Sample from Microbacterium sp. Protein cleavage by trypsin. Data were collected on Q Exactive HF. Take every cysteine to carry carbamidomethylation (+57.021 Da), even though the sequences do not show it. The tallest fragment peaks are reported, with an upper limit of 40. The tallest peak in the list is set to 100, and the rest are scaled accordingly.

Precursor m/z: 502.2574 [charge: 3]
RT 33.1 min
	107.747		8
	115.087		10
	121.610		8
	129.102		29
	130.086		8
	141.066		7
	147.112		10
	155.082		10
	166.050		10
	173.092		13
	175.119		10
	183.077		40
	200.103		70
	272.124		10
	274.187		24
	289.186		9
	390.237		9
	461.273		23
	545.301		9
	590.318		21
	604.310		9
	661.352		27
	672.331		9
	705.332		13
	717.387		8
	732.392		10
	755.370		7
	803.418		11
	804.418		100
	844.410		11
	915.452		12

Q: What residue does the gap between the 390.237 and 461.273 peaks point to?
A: A residue mass of 71.037, that of alanine (A), matches the observed gap of 71.036.

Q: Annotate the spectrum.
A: y1+ +K 147.112; y3+ +AA 289.186; y4+ +T 390.237; y5+ +A 461.273; y6+ +E 590.318; y7+ +A 661.352; y8+ +A 732.392; b6+ 672.331; b8+ +TA 844.410; b9+ +A 915.452; y1-H2O+ 129.102; y1-NH3+ 130.086; b7-H2O+ 755.370; internal AAE 272.124

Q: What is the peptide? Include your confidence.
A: ADDRTLTAAEATAAK (99%)